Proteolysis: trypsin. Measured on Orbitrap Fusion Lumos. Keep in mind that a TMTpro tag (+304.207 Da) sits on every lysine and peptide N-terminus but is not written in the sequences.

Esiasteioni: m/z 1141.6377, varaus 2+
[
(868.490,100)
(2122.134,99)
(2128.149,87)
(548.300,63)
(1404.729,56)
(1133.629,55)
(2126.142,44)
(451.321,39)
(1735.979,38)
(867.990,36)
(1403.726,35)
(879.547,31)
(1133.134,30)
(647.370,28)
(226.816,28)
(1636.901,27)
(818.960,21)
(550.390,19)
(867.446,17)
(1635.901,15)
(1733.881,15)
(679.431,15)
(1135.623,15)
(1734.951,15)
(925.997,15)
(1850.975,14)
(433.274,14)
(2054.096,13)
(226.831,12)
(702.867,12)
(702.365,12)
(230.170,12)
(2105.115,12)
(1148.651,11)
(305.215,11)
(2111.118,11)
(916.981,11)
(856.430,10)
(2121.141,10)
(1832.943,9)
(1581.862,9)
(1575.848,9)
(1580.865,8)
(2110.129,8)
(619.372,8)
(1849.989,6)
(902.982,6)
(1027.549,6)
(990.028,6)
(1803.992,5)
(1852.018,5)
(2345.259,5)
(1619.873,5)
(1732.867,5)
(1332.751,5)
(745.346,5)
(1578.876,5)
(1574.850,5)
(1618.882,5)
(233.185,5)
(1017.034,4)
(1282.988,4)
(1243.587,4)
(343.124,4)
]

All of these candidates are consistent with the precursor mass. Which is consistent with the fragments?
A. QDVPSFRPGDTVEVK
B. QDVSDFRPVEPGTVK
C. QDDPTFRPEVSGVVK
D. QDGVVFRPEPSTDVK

Answer: A
Matched fragment ions of the b and y series: 14 for A, 10 for B, 8 for C and 10 for D.

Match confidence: 99%
Peak labels:
305.215 cleaved tag
433.274 b1
451.321 y1
548.300 b2
550.390 y2
619.372 a3
647.370 b3
679.431 y3
702.365 b10++
702.867 b10++ isotope
867.990 y13++
879.547 y5
916.981 y14-NH3++
1133.134 prec-NH3++
1133.629 prec-NH3++ isotope
1148.651 y8
1403.726 b10
1404.729 b10 isotope
1618.882 y12-NH3
1619.873 y12-NH3 isotope
1635.901 y12
1636.901 y12 isotope
1732.867 b13
1849.989 y14